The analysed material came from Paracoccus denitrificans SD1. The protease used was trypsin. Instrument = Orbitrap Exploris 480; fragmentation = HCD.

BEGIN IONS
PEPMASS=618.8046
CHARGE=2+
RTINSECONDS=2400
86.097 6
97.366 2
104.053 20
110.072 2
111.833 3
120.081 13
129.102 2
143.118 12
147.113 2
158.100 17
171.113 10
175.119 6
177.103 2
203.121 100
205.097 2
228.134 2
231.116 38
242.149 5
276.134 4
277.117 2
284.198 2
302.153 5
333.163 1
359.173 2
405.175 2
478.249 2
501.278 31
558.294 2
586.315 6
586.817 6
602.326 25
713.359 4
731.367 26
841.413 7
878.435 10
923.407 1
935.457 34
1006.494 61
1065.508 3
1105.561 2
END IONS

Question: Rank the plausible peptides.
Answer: MVAGFETPTAGR
P(correct): 0.99

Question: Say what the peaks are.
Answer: 175.119 -> y1; 501.278 -> y5; 602.326 -> y6; 731.367 -> y7; 878.435 -> y8; 935.457 -> y9; 1006.494 -> y10; 1105.561 -> y11; 231.116 -> b2; 302.153 -> b3; 359.173 -> b4; 713.359 -> y7-H2O; 203.121 -> a2; 143.118 -> internal VA-CO; 171.113 -> internal VA; 177.103 -> internal GF-CO; 205.097 -> internal GF; 228.134 -> internal VAG; 276.134 -> internal AGF; 277.117 -> internal FE; 405.175 -> internal AGFE; 104.053 -> imm(M); 120.081 -> imm(F)

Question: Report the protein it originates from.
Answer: ABC transporter related protein (Pden_0832, A1B0A0), residues 48 to 59.